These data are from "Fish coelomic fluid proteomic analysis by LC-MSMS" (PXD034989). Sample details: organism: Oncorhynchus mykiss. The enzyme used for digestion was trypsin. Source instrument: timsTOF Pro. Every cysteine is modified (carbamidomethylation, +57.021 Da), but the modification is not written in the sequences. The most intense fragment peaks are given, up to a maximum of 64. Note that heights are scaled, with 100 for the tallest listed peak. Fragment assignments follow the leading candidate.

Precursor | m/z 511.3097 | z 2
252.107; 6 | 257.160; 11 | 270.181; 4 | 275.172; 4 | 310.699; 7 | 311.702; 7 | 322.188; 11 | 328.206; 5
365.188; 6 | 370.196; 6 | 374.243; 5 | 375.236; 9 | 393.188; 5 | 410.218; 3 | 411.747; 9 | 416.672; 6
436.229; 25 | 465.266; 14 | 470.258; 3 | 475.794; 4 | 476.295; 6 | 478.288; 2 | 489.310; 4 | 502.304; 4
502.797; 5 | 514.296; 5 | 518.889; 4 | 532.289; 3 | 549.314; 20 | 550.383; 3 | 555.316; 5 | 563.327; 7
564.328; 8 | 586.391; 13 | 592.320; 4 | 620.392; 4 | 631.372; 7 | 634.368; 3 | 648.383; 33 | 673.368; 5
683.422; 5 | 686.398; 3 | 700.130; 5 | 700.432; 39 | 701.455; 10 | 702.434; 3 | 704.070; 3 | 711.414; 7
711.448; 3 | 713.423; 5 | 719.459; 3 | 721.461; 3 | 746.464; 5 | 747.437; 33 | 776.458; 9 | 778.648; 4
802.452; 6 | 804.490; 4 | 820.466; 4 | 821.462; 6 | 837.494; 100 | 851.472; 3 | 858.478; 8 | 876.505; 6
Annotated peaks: {"int. HN": 252.107, "y2-18": 257.160, "y2": 275.172, "b3": 322.188, "y3": 374.243, "b4": 436.229, "y8^2+": 475.794, "precursor-18^2+": 502.304, "precursor-17^2+": 502.797, "b5-17": 532.289, "b5": 549.314, "y5": 586.391, "a6": 620.392, "b6": 648.383, "y6-17": 683.422, "y6": 700.432, "a7": 719.459, "b7": 747.437, "y7-17": 820.466, "y7": 837.494, "b8-17": 858.478}
Ranking:
  ALHNLVVQK (confident, 99%)
Modifications: none | Theoretical neutral mass: 1020.6080 Da | Error: -3.1 ppm | Share of listed intensity explained: 59% | Bond coverage: 7 of 8 | Source protein: Multiple inositol polyphosphate phosphatase 1 (LOC110528965, A0A060W0P5) | Residues: 99-107 | Residues the ladder does not order: Q8-K9